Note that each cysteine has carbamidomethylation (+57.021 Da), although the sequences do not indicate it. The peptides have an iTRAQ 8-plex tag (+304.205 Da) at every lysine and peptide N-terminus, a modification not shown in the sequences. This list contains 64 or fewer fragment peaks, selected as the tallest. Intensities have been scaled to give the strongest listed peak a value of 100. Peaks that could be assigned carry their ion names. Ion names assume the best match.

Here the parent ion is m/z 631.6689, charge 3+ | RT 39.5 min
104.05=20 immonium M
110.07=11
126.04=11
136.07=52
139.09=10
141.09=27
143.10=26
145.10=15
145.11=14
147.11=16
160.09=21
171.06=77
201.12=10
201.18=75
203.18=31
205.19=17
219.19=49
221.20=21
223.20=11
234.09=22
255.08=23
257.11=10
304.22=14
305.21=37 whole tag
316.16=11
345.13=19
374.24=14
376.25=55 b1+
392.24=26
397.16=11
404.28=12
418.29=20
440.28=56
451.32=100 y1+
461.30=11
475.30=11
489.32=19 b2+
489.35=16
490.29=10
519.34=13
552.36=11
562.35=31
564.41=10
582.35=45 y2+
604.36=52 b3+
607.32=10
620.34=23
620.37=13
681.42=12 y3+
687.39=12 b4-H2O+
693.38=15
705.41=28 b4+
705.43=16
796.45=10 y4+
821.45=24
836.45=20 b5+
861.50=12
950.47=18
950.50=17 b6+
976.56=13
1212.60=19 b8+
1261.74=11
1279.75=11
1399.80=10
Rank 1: ALDTMNFDVMK, 99%
Calculated monoisotopic mass: 1891.9997 Da
Matched intensity: 30%
Backbone bonds with an ion: 10 of 10
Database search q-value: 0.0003
From protein: Polyadenylate-binding protein (Pabpc4, Q6PHQ9)
Protein positions: 68-78
Species: Mus musculus
Precursor neutral mass: 1891.985 Da
Residues the ladder does not order: none

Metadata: Organism of origin: Mus musculus. Sample details: material: cultured fibroblast cells; time: 24 h treatment; medium: DMEM with 10% fetal bovine serum; mixed in run: normal NIH-3T3 and Ras-transformed NIH-3T3 cells treated with vehicle (DMSO), geldanamycin, PU-H71 or pochoxime A. The proteins had been digested by trypsin. The instrument in this experiment was TripleTOF 5600.